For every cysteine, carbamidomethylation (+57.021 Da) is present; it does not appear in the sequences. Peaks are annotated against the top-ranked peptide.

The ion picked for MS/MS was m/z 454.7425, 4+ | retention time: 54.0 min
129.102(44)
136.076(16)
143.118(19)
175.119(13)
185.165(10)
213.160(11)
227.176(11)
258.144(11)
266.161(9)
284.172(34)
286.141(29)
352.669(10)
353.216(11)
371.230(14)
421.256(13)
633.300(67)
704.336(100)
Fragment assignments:
y2+ +HK 284.172
y5+ +GYE 633.300
y6+ +A 704.336
y6++ 352.669
b3+ +IKE 371.230
y1-H2O+ 129.102
y2-H2O+ 266.161
b3-H2O+ 353.216
internal-KE 258.144
internal-LDG 286.141
Y immonium 136.076
Top hit: IKEITELDGIAGYEHK, probability 0.90
Modifications: none; Formula: C81H130N20O27; Precursor error: -0.3 ppm; Explained intensity: 82%; Cleavages seen: 4 of 15; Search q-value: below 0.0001; Species: Streptococcus mutans; Precursor neutral mass: 1814.941 Da; Order not fixed by the main ion series: I1-E3, I4-I10, G12-E14, H15-K16

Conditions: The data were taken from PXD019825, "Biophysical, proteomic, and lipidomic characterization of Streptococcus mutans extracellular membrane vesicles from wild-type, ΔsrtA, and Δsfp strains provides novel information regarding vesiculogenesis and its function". Sampled organism(s): Streptococcus mutans serotype C. Sample details: material: cytoplasmic membrane; medium: Terleckyj defined medium; genotype: srtA deletion. enzyme=trypsin. Spectra from Q Exactive HF.